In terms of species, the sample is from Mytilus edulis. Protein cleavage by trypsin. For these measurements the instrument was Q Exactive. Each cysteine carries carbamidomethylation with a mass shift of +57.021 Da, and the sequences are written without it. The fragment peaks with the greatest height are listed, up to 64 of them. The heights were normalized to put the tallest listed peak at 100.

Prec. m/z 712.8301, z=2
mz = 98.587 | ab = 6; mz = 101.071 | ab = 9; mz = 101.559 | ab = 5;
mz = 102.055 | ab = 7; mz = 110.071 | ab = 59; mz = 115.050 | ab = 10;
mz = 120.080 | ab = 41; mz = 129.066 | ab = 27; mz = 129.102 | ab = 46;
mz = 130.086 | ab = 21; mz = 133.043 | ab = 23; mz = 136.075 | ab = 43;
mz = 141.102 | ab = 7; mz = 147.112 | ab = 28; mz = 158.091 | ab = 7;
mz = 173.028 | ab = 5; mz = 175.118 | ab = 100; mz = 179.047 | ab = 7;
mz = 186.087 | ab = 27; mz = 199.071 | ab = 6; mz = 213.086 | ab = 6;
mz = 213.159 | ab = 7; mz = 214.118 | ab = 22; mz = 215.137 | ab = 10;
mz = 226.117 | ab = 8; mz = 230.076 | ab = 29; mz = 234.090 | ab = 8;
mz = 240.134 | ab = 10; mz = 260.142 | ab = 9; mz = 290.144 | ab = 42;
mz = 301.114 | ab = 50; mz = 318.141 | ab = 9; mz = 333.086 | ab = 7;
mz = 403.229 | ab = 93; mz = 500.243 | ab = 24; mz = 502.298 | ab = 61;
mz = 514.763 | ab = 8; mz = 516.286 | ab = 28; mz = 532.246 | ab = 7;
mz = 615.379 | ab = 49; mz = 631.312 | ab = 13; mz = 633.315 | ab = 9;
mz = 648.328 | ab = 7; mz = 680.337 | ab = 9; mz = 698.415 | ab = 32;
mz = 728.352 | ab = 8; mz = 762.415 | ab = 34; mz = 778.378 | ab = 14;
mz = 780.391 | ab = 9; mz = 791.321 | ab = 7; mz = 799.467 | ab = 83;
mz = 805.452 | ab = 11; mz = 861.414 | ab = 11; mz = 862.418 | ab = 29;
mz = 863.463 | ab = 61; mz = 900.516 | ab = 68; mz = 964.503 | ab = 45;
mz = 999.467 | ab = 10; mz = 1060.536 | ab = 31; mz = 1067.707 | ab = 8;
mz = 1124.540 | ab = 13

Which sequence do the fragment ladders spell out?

Given a precursor m/z of 712.8301 and a charge of 2+, the neutral mass equals 1423.646 Da.

In the y series, reading runs from the C-terminus and begins at water plus a proton (19.018):
y1 175.118: +156.100 = R
y2 290.144: +115.026 = D
y3 403.229: +113.085 = L/I
y4 502.298: +99.069 = V
y5 615.379: +113.081 = L/I
y6 762.415: +147.036 = M(+15.99)
y7 863.463: +101.048 = T
y8 964.503: +101.040 = T
y9 1124.540: +160.037 = C(+57.02)
The last y ion falls 300.11 short of MH+, which corresponds to a gap that fits H + Y, or N + W (order open)

Start at 1.007 (a proton) and follow the b series from the N-terminus:
b ion 129.066: +128.059 = a gap that fits Q, or A + G (order open)
b ion 186.087: +57.021 = G
b ion 301.114: +115.027 = D

Reading, N- to C-terminus: [gap 128.059]GDCTTM[Oxidation]LVLDR (unresolved stretches are given as masses). Each L may be isoleucine.

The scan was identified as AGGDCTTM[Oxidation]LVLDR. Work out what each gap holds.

128.059: AG, 128.059 by calculation
Whole peptide: calculated 1423.644 Da, measured 1423.646.

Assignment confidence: 0.99
Assigned peaks: 101.071: a2 | 115.050: GG internal | 129.066: b2 | 133.043: C(cam) immonium | 158.091: a3 | 175.118: y1 | 186.087: b3 | 213.159: LV internal | 230.076: GGD internal | 290.144: y2 | 301.114: b4 | 333.086: GDC internal | 403.229: y3 | 502.298: y4 | 615.379: y5 | 698.415: y6-CH4SO | 762.415: y6 | 799.467: y7-CH4SO | 863.463: y7 | 900.516: y8-CH4SO | 964.503: y8 | 1060.536: y9-CH4SO | 1124.540: y9